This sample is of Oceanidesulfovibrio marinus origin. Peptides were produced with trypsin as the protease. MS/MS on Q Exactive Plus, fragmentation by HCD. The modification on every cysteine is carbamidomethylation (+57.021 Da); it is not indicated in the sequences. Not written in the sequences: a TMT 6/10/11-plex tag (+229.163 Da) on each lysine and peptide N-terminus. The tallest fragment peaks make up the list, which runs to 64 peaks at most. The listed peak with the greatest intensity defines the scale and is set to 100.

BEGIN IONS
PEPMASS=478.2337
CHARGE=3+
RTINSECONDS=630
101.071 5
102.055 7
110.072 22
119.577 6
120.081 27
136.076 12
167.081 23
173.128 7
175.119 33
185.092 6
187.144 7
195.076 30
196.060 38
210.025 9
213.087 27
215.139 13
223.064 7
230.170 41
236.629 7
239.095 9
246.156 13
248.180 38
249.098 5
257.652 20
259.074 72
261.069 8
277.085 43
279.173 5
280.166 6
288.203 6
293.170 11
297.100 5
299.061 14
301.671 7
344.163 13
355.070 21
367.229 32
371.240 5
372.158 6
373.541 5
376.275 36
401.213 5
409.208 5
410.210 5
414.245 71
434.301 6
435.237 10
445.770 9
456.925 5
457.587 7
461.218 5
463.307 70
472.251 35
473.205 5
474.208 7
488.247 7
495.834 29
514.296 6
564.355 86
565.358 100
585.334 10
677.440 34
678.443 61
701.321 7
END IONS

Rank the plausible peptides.
* HFAM(+15.99)GGDPEAR, 99%

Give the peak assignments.
102.055: imm. E | 110.072: imm. H | 120.081: imm. F | 175.119: y1 | 230.170: cleaved tag | 236.629: y4^2+ | 246.156: y2 | 257.652: b2^2+ | 293.170: b3^2+ | 367.229: b1 | 472.251: y4 | 514.296: b2 | 585.334: b3 | 701.321: y7

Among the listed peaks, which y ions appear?
y1, y2, y4 and y7.